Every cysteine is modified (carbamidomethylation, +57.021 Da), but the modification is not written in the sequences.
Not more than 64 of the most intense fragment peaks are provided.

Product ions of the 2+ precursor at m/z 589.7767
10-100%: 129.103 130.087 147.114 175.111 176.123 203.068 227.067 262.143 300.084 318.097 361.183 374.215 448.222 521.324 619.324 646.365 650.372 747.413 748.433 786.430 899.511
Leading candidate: SDDNPEAFRK (99%)
Mods: none
Theoretical neutral mass: 1177.5364 Da
Precursor mass error: +2.1 ppm
Share of listed intensity explained: 53%
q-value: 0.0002
Neutral mass: 1177.539 Da
Labelled peaks: 129.103 -> y1-H2O, 130.087 -> y1-NH3, 147.114 -> y1, 203.068 -> b2, 300.084 -> b3-H2O, 318.097 -> b3, 374.215 -> y6^2+, 521.324 -> y4, 650.372 -> y5, 747.413 -> y6

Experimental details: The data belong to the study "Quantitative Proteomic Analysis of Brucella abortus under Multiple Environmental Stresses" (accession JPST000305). Organism: Brucella abortus. The sample: strain: 104-M; material: cells. Digestion of the proteins employed trypsin. The instrument in this experiment was Q Exactive.